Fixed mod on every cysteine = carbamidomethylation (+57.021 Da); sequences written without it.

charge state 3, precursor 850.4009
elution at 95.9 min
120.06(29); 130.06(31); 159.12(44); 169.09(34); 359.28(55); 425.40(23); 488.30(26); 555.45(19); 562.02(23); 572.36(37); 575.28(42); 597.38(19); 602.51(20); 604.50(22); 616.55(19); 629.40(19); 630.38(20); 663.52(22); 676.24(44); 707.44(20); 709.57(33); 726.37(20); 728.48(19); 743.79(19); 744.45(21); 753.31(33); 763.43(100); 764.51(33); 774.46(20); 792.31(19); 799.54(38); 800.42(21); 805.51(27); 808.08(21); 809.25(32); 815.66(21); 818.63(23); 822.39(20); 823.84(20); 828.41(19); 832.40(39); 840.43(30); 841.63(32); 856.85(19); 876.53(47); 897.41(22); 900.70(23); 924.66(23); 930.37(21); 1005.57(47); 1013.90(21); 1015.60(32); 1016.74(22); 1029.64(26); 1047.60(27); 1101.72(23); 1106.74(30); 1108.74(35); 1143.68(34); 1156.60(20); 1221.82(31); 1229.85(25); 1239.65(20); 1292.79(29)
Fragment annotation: y3 = 359.28, y4 = 488.30, y5 = 575.28, y6 = 676.24, y7 = 763.43, y8 = 876.53, y9 = 1005.57, y10 = 1106.74, y11 = 1292.79, y14^2 = 818.63, b11 = 1156.60, b12^2 = 629.40, b2-18 = 169.09, b12-18 = 1239.65, b15-18^2 = 828.41, imm W = 159.12, y7 M+1 = 764.51
Proposed peptide: EGLSPDDISEITWTELSTSEPSR
Conf.: 99%
Mods: none | Chemical formula: C108H169N27O44 | Share of listed intensity explained: 35% | Bond coverage: 11 of 22 | From protein: Transmembrane protein (TGME49_205360, S8GDT3) | Taxon: Toxoplasma gondii | Observed mass: 2548.181 Da

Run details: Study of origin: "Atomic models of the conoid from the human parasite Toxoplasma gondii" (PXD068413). The sample is from Toxoplasma gondii. Cryo-EM structures of the Toxoplasma gondii conoid complexes were determined and conoid proteins identified. Proteomics of isolated conoid preparations (gel-separated, pooled sections) supported protein identification; a single run is deposited. Proteins were cut into peptides with trypsin. Data were collected on Orbitrap Eclipse. Low-resolution MS/MS; allow 0.5 m/z on fragment masses.